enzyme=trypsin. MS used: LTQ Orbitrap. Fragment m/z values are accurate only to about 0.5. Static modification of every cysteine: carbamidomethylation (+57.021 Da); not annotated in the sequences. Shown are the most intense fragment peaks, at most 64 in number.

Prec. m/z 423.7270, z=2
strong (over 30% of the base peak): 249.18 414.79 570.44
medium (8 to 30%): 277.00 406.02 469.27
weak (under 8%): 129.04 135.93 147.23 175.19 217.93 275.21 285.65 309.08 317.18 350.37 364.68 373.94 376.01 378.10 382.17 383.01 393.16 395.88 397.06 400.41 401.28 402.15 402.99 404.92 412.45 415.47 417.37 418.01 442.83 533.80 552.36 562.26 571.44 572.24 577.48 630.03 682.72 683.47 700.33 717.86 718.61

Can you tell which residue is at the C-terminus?
It is lysine (K).

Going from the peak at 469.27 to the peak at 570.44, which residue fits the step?
Taking the difference yields 101.17, in agreement with threonine (T), residue mass 101.05.

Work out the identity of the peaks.
ion	m/z
a2	249.18
y3	275.21
b2	277.00
b3	378.10
p-18(2+)	414.79
b4-18	417.37
y5	469.27
y6-18	552.36
y6	570.44
y6 isotope	571.44
y7	683.47
b7	700.33

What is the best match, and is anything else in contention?
1) YLTGHGAK (confidence 99%)

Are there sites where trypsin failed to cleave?
The peptide contains none.

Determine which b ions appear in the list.
b2, b3 and b7.

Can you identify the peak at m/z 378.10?
The identity of the m/z 378.10 peak is b3: the first 3 residues (YLT), charge 1+.